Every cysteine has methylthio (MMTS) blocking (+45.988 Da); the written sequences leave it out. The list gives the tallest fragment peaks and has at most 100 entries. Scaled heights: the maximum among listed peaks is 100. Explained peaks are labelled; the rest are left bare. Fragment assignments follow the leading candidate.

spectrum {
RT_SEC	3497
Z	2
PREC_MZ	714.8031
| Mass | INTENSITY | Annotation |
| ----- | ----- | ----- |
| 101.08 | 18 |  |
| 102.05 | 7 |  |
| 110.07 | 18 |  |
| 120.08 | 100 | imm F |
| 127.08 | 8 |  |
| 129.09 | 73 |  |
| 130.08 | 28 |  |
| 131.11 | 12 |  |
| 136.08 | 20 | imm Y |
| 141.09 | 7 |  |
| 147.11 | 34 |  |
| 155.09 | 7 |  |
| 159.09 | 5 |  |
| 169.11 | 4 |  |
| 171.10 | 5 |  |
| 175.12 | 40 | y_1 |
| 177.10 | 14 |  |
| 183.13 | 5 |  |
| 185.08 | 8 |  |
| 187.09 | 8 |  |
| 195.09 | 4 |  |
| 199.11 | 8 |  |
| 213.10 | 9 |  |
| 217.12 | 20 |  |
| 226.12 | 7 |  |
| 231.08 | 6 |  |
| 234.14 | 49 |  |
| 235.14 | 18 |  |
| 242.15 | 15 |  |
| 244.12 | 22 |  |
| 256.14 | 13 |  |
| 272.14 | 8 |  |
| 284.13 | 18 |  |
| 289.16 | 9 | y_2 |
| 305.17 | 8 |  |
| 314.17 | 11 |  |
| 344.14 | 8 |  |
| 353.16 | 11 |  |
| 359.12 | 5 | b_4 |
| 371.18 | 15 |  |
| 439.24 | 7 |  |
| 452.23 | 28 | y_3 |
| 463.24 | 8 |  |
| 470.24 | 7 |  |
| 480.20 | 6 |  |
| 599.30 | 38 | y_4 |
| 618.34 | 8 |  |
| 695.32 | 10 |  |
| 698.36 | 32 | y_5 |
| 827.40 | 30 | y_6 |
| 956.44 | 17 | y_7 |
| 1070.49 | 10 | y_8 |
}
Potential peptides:
- GADDNEEVFYNR | 99%
Error: -2.6 ppm
Matched intensity: 37%
Bond coverage: 8 of 11

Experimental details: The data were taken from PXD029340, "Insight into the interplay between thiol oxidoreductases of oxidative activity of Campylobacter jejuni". The origin of the sample is Campylobacter jejuni subsp. jejuni 81116. Recorded for this sample: strain: 81116; genome: CP000814; material: cells; extract: periplasmic proteins (osmotic shock, TCA precipitation); medium: BHI with 5% fetal bovine serum; time: 16-18 h; setting: microaerobic, 37 °C. Proteins were subjected to digestion with trypsin. Instrument of acquisition: Q Exactive.